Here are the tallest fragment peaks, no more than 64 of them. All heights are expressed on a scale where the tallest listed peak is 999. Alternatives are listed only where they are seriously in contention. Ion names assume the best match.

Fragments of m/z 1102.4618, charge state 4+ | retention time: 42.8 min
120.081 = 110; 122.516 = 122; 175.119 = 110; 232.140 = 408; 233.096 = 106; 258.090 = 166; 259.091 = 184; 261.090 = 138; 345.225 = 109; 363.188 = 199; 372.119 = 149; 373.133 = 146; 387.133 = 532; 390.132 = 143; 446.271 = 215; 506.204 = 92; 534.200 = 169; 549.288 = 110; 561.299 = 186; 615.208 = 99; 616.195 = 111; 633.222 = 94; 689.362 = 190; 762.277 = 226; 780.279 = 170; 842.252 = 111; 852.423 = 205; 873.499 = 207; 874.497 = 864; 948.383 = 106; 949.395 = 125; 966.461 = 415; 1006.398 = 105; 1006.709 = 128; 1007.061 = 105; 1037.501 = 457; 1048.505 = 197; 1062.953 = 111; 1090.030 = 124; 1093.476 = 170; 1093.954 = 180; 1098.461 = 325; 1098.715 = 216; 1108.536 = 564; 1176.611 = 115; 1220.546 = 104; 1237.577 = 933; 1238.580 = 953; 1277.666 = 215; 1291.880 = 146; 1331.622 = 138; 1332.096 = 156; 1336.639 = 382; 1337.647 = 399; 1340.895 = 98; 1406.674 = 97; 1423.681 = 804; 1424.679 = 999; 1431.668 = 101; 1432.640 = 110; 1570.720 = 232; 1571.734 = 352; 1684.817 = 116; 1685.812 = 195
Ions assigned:
ion	m/z
y(3) +SEK	363.188
y(5) +SV	549.288
y(9)	1048.505
y(10) +K	1176.611
y(11) +T	1277.666
y(20)^2+	1090.030
y(24)^2+	1331.622
y(26)^2+ +SL	1431.668
y(34)^3+	1291.880
y(35)^3+ +F	1340.895
b(2) +C[Carbamidomethyl]P	258.090
b(3) +E	387.133
b(4) +F	534.200
a(4)	506.204
immonium F	120.081
First choice: C[Carbamidomethyl]PEFGNC[Carbamidomethyl]C[Carbamidomethyl]EDFESLC[Carbamidomethyl]GHEGFSHSSDAITKEELQSVSEK
Match confidence: fairly high
Monoisotopic mass: 4405.8144 Da | Error: +0.8 ppm | Bond coverage: 11 of 37 | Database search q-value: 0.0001 | From protein: Uridylate-specific endoribonuclease (ENDOU, A6QLQ8) | Location: 112-149 | Species: Bos taurus | Residues the ladder does not order: C1-P2, G5-E12, S13-L14, C15-E18, G19-I27, E30-Q33, S34-V35, S36-K38
Likely also present: EMEENFSVEAANYQDTIGR/2 at m/z 1101.98, with y(1) 175.119, y(2) 232.140, b(2) 261.090, y(3) 345.225, b(3) 390.132, y(4) 446.271, y(5) 561.299, b(5) 633.222, y(6) 689.362, y(7) 852.423, y(8) 966.461, y(9) 1037.501, y(10) 1108.536, y(11) 1237.577, y(13) 1423.681

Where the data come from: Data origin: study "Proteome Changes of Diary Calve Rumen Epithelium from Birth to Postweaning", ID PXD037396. Sample source (organism): Bos taurus. Conditions of this sample: strain: Holstein; material: rumen epithelium. The protease used was trypsin. Acquisition: HCD on Q Exactive HF.